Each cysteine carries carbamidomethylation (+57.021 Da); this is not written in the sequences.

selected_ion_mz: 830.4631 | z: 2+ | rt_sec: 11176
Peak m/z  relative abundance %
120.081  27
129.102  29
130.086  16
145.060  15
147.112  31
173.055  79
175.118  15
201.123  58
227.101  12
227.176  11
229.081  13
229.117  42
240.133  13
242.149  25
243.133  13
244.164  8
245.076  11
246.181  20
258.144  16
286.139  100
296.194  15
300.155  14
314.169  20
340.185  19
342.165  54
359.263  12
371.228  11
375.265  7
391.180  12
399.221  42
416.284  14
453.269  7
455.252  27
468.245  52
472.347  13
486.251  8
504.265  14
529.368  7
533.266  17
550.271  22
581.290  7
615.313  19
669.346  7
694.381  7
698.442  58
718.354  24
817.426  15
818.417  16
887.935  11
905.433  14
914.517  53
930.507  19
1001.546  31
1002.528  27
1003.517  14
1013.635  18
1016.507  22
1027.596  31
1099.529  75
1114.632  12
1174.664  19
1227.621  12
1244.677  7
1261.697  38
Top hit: [Carbamyl]-ELISFLSEPEILVK
Confidence: 0.99
Molecular formula: C77H126N16O24 | Theoretical neutral mass: 1658.9131 Da | Precursor mass error: -0.9 ppm | Bond coverage: 11 of 13 | From protein: RAB7A-interacting MON1-CCZ1 complex subunit 1 (RIMOC1, A6NDU8) | Location: 98-111 | Protein's organism: Homo sapiens | Neutral mass: 1658.912 Da | Order not fixed by the main ion series: S7-E8, P9-E10
Fragment ions:
120.081: Imm-F
129.102: y1-H2O
130.086: y1-NH3
145.060: a1
147.112: y1
173.055: b1
201.123: int(IS)
227.101: int(EP)
227.176: int(LI)
243.133: int(EI)
246.181: y2
258.144: a2
286.139: b2
340.185: int(PEI)
359.263: y3
371.228: a3
399.221: b3
453.269: int(PEIL)
468.245: b4-H2O
472.347: y4
486.251: b4
615.313: b5-H2O
698.442: y6
914.517: y8
1027.596: y9
1174.664: y10
1244.677: y11-NH3
1261.697: y11

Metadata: The sample was sourced from Homo sapiens. Sample conditions: run type: fraction series; strain: HEK293; material: cells; dose: 1 mg peptide; fraction: 01. The proteins underwent trypsin digestion. Fragment ions were generated by HCD.